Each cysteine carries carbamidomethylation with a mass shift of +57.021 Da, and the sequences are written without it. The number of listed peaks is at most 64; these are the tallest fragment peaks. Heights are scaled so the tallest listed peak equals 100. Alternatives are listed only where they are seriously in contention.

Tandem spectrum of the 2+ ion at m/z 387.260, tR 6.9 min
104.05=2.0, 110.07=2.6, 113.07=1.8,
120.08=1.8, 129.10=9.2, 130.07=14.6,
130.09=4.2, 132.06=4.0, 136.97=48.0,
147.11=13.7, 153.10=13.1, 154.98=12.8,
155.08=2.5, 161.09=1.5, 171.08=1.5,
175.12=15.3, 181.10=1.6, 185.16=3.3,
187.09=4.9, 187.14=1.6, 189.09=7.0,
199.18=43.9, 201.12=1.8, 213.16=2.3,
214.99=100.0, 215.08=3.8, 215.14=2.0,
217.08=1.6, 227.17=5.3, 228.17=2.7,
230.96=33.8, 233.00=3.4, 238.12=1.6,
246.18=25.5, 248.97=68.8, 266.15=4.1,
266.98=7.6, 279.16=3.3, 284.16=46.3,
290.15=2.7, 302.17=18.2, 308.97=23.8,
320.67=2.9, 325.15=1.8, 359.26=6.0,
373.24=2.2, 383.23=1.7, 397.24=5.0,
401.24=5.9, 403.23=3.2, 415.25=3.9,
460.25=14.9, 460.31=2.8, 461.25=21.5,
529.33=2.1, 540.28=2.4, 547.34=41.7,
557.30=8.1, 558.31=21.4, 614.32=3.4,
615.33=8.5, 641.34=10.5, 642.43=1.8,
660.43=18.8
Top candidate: ILSTLVK, toss-up, 45%; alternatively IISTIVK, toss-up, 45%; alternatively LISTLVK, long shot, 5%
The I/L forms fit the peaks equally well.
Observed mass: 772.505 Da
Labelled peaks (first sequence): 284.16 is internal LST-18, 199.18 is a2, 547.34 is y5, 246.18 is y2, 660.43 is y6, 302.17 is internal LST, 147.11 is y1, 129.10 is y1-18, 359.26 is y3, 401.24 is internal STLV, 227.17 is b2, 397.24 is b4-18, 130.09 is y1-17, 415.25 is b4, 460.31 is y4, 228.17 is y2-18, 529.33 is y5-18

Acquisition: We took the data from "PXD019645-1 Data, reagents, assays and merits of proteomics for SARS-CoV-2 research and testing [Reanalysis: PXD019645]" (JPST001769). Proteolysis was carried out with trypsin. Run on Orbitrap Fusion Lumos.